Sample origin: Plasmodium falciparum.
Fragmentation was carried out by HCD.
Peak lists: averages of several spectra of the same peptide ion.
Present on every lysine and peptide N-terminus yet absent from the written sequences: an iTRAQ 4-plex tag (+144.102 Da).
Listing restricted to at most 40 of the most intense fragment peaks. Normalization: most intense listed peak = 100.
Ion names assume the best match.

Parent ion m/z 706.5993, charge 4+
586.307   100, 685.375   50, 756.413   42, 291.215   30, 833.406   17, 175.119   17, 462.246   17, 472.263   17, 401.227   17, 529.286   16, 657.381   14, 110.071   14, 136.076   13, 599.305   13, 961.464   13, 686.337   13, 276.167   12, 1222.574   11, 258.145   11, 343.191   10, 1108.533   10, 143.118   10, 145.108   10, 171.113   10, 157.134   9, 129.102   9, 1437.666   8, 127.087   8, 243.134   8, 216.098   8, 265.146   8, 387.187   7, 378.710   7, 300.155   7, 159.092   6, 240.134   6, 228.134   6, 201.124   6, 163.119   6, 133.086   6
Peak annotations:
175.119 y1
276.167 y2
462.246 y3
599.305 y4
300.155 y4^2+
686.337 y5
833.406 y6
961.464 y7
1108.533 y8
1222.574 y9
1437.666 y11
401.227 b3
472.263 b4
529.286 b5
586.307 b6
685.375 b7
756.413 b8
657.381 a7
143.118 VA-28 internal
171.113 VA internal
201.124 IS internal
216.098 SQ internal
228.134 GVA internal
240.134 ISG-18 internal
243.134 LE internal
258.145 ISG internal
387.187 SGLE internal
110.071 immonium H
159.092 immonium W
145.108 tag ion
Possible sequences:
  AANAGGVAISGLEMSQNFQFSHWTR: 99%
Modified residues: only the fixed ones | Theoretical neutral mass: 2822.3680 Da | Share of listed intensity explained: 82% | Bonds covered: 16 of 24 | Residues whose order the peaks leave open: A1-N3, I9-M14, S15-Q16